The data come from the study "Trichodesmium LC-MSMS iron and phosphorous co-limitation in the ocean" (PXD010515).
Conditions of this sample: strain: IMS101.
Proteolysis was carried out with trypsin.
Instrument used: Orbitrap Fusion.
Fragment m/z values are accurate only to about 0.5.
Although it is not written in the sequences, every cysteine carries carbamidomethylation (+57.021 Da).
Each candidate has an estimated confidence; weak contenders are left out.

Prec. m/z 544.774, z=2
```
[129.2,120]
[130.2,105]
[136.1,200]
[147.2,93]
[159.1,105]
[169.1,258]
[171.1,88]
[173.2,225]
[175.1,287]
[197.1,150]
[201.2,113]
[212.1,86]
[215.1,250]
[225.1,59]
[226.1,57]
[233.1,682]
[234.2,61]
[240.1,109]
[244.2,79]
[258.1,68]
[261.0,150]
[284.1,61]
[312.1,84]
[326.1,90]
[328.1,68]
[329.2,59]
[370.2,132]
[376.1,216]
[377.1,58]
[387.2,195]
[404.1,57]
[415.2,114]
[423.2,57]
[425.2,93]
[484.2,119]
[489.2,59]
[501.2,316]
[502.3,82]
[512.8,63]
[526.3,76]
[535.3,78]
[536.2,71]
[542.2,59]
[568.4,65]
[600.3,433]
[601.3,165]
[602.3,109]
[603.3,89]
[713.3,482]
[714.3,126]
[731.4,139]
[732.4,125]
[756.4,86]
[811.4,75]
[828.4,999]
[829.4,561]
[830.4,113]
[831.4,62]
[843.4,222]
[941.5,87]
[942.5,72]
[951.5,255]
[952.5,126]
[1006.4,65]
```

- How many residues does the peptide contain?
  9 amino acid residues.

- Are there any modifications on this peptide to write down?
  Yes, specifically oxidation on M1.

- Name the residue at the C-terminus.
  R, that is, arginine.

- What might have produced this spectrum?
  M(+15.99)IDLVNPDR (prob. 99%)

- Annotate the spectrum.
  175.1  y1
233.1  a2
261.0  b2
370.2  y3-NH3
376.1  b3
377.1  b3 13C
387.2  y3
484.2  y4-NH3
489.2  b4
501.2  y4
502.3  y4 13C
600.3  y5
601.3  y5 13C
713.3  y6
714.3  y6 13C
811.4  y7-NH3
828.4  y7
829.4  y7 13C
941.5  y8

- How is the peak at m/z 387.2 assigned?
  m/z 387.2 is y3: the last 3 residues (PDR), charge 1+.